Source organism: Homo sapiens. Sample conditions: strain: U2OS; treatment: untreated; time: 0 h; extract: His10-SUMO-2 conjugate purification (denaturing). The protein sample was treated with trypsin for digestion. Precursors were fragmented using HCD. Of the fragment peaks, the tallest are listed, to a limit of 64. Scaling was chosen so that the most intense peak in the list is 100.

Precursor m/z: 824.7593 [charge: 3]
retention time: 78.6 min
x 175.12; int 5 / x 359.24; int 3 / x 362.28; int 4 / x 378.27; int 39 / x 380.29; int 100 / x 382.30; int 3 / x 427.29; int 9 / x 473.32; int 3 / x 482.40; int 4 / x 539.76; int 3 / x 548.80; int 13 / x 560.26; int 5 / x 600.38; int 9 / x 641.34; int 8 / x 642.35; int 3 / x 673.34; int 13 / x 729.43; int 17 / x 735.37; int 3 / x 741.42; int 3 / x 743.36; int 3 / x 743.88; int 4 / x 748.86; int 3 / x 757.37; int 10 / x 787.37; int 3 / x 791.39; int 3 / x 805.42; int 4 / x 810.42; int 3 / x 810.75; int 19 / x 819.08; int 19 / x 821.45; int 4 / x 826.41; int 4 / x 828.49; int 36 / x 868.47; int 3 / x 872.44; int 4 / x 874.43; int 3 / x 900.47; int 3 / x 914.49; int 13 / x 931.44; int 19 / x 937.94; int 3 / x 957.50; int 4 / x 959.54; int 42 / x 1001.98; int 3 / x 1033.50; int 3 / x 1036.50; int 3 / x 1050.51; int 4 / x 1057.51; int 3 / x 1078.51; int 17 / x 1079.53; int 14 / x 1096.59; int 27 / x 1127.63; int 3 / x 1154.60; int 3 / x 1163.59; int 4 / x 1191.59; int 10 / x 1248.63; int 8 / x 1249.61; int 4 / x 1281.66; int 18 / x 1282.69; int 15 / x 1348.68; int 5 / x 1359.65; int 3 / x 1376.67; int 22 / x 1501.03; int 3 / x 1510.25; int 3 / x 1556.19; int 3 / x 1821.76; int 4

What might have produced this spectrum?
[+43.0058]-RC[+57.0215]TVIGGSGFLGQHMVEQLLAR, probability 0.99

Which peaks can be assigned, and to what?
y(1) = 175.12 | y(3) = 359.24 | b(10)++ = 539.76 | y(9)++ = 548.80 | b(4) = 560.26 | y(5) = 600.38 | y(11)++ = 641.34 | b(5) = 673.34 | y(6) = 729.43 | b(14)-NH3++ = 748.86 | b(14)++ = 757.37 | p-NH3+++ = 819.08 | y(7) = 828.49 | b(16)++ = 872.44 | b(8) = 874.43 | y(17)++ = 900.47 | b(9) = 931.44 | y(8) = 959.54 | b(19)++ = 1057.51 | b(10) = 1078.51 | y(9) = 1096.59 | b(11) = 1191.59 | b(12) = 1248.63 | y(11) = 1281.66 | a(13) = 1348.68 | b(13)-NH3 = 1359.65 | b(13) = 1376.67

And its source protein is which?
Sterol-4-alpha-carboxylate 3-dehydrogenase, decarboxylating (NSDHL, Q15738), residues 39 to 60.

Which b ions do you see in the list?
b4, b5, b8, b9, b10, b11, b12, b13, b14, b16 and b19.

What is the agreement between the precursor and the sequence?
The error is +1.4 ppm, given a calculated m/z of 824.7581.